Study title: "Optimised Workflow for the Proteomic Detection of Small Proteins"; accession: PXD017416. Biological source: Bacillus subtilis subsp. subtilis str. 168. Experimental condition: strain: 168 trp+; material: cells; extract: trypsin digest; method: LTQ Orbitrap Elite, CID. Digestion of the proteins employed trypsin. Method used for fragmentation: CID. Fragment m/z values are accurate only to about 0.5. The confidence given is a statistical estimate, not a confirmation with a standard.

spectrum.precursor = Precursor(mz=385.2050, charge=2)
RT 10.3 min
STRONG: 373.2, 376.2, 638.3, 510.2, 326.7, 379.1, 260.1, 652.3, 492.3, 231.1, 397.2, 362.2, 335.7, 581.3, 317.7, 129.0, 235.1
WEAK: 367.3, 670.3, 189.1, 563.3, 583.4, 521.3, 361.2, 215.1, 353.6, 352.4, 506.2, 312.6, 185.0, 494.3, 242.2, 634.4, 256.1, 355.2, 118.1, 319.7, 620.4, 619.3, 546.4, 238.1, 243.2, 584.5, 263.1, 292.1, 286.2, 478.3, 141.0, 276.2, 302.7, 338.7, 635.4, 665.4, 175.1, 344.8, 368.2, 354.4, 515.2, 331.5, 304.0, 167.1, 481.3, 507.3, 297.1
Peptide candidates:
1) MKHPSAV [0.99]
Mods: none
Elemental formula: C33H56N10O9S
Theoretical neutral mass: 768.3952 Da
Precursor error: +0.3 ppm
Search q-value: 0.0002
From protein: Glyceraldehyde-3-phosphate dehydrogenase 2 (gapB, O34425)
Protein's organism: Bacillus subtilis
Peak annotations:
ion	m/z
y1	118.1
y2	189.1
b2-H2O	242.2
b2	260.1
y3	276.2
b6++	326.7
y4-H2O	355.2
y4	373.2
precursor-H2O++	376.2
b3-H2O	379.1
b3	397.2
b4	494.3
y5	510.2
b5-H2O	563.3
b5	581.3
y6-H2O	620.4
y6	638.3
b6	652.3